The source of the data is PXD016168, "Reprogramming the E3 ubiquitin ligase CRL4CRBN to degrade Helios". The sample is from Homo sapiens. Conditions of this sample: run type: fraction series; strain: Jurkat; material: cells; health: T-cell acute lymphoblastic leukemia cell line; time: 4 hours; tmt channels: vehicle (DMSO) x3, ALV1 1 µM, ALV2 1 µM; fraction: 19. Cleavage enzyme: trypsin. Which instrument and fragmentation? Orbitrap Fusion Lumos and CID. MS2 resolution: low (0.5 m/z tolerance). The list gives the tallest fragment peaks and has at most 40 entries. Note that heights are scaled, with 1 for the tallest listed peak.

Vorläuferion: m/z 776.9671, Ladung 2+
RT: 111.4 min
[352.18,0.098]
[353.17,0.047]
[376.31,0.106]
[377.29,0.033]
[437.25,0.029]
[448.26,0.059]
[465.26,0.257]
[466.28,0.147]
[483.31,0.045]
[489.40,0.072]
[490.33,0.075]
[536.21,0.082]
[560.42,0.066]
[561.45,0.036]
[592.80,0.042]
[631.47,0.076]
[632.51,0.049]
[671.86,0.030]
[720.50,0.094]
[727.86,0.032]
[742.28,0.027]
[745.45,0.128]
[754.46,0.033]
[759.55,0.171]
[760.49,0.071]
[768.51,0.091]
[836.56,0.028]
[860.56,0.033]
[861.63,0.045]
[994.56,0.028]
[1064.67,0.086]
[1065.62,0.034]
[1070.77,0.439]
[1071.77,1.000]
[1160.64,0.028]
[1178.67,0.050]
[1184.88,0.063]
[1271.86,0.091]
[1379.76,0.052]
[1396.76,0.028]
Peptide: NPASLPLTQAALK[+229.1629], 99%
Modified residues: a TMT 6/10/11-plex tag on K13; Theoretical neutral mass: 1551.9187 Da; Error: +0.6 ppm; Explained intensity: 42%; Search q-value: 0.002; Protein's organism: Homo sapiens; Observed mass: 1551.920 Da; Residues whose order the peaks leave open: N1-L5, P6-L7
Ion assignments: {"352.18": "b4-18", "376.31": "y1", "377.29": "y1 13C", "465.26": "b5-18", "483.31": "b5", "489.40": "y2", "536.21": "y8(2+)", "560.42": "y3", "631.47": "y4", "759.55": "y5", "760.49": "y5 13C", "860.56": "y6", "1064.67": "b11", "1065.62": "b11 13C", "1070.77": "y8", "1160.64": "b12-17"}